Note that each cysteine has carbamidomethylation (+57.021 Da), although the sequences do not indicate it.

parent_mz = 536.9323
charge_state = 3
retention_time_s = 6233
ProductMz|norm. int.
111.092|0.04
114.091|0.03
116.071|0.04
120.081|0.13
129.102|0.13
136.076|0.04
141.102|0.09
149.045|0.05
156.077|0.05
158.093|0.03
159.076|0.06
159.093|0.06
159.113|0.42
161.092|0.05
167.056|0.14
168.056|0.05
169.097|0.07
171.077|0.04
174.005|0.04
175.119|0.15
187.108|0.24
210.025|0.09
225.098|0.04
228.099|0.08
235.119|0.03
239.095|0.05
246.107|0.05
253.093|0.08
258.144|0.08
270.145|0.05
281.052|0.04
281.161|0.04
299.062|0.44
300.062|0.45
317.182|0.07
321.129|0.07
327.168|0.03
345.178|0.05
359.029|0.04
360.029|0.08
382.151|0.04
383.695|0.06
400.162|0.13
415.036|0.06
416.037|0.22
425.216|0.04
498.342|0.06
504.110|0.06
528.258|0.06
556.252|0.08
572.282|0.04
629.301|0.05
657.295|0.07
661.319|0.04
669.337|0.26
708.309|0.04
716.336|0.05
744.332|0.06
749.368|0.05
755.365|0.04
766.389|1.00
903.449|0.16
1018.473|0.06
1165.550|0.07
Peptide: VSTGVFDHPPFSYR [firm, 99%]
Elemental formula: C75H105N19O21
Theoretical neutral mass: 1607.7732 Da
Explained intensity: 55%
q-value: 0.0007
From protein: Uncharacterized protein (LtaPh_1015100, A0A640KAA9)
Position in protein: 84-97
Organism: Leishmania tarentolae
Termini: one end was not made by the enzyme
Ions assigned: 120.081: imm F, 136.076: imm Y, 158.093: y1-NH3+, 159.076: int TG, 159.113: a2+, 169.097: b2-H2O+, 175.119: y1+, 187.108: b2+, 225.098: int DH-CO, 228.099: int STG-H2O, 235.119: int HP, 246.107: int STG, 253.093: int DH, 258.144: int TGV, 270.145: b3-H2O+, 317.182: a4+, 327.168: b4-H2O+, 345.178: b4+, 383.695: y6++, 400.162: int FDH, 425.216: y3+, 572.282: y4+, 661.319: y11++, 669.337: y5+, 749.368: y6-NH3+, 755.365: y13++, 766.389: y6+, 903.449: y7+, 1018.473: y8+, 1165.550: y9+

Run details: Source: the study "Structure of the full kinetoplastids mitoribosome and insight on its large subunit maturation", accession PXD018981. Organisms in this study: Leishmania tarentolae and Trypanosoma cruzi cruzi. The digestion used trypsin. Peptides were fragmented with HCD and the spectra were recorded on Q Exactive.